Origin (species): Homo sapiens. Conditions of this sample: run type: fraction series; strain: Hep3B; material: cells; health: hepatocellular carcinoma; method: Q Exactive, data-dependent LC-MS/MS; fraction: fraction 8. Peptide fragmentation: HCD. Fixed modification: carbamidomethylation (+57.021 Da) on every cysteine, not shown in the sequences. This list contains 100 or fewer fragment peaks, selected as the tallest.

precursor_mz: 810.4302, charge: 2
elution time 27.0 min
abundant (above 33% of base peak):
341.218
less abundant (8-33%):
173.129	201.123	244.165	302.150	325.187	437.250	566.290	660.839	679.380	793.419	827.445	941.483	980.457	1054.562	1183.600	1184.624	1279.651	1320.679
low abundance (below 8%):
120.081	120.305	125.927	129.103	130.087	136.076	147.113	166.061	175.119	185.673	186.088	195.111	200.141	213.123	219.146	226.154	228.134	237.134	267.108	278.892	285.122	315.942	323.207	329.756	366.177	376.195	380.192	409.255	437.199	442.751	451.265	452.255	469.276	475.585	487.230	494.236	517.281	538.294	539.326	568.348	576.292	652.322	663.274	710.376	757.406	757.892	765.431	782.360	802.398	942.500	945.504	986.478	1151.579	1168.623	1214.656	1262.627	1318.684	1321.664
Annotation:
147.113	y1
244.165	y2
341.218	y3
469.276	y4
827.445	y7
941.483	y8
1054.562	y9
1183.600	y10
1320.679	y11
660.839	y11++
710.376	y12++
201.123	b2
437.250	b4
566.290	b5
679.380	b6
793.419	b7
1151.579	b10
576.292	b10++
1279.651	b11
129.103	y1-H2O
130.087	y1-NH3
226.154	y2-H2O
323.207	y3-H2O
451.265	y4-H2O
452.255	y4-NH3
652.322	y11-NH3++
1262.627	b11-NH3
173.129	a2
409.255	a4
538.294	a5
195.111	internal PP
200.141	internal LN-CO
228.134	internal LN
237.134	internal VH
267.108	internal HE
325.187	internal LNP
366.177	internal VHE
380.192	internal HEL
487.230	internal PNFQ
494.236	internal HELN
120.081	imm(F)
Top candidate: SIVHELNPNFQPPK
Match confidence: very strong
Also possible: -
Modified residues: none
Calculated monoisotopic mass: 1618.8467 Da
Organism: Homo sapiens
Neutral mass: 1618.846 Da
Order not shown by the fragments: S1-I2, P8-F10